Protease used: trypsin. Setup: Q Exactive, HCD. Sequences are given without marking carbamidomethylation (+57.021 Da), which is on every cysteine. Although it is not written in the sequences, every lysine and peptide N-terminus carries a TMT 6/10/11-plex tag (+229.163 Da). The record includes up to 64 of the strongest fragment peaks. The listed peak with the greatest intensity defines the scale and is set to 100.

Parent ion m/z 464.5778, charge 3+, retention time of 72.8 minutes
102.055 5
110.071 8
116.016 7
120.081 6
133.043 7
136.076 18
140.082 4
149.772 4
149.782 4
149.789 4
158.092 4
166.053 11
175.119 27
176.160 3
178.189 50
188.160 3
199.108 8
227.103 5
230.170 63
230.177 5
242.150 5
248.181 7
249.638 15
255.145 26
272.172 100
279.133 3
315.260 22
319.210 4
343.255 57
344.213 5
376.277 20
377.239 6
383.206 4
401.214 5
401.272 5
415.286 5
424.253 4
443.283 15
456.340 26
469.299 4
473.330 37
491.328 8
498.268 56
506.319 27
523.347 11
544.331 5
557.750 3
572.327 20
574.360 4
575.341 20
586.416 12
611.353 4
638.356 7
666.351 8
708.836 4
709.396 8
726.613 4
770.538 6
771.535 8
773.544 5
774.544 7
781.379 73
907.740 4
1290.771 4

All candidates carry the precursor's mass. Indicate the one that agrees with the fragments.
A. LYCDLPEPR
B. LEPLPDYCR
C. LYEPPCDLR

Answer: A (LYCDLPEPR). b and y ions with a match: 10 for A, 2 for B and 3 for C.

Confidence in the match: very strong, 99%
Annotation:
ion	m/z
Imm-E	102.055
Imm-C(cam)	133.043
Imm-Y	136.076
y1-17	158.092
y1	175.119
internal PE-28	199.108
internal PE	227.103
whole tag	230.170
y4(2+)	249.638
y2-17	255.145
y2	272.172
a1	315.260
b1	343.255
y3-18	383.206
y3	401.214
y4	498.268
b2	506.319
y5	611.353
a3	638.356
b3	666.351
b4	781.379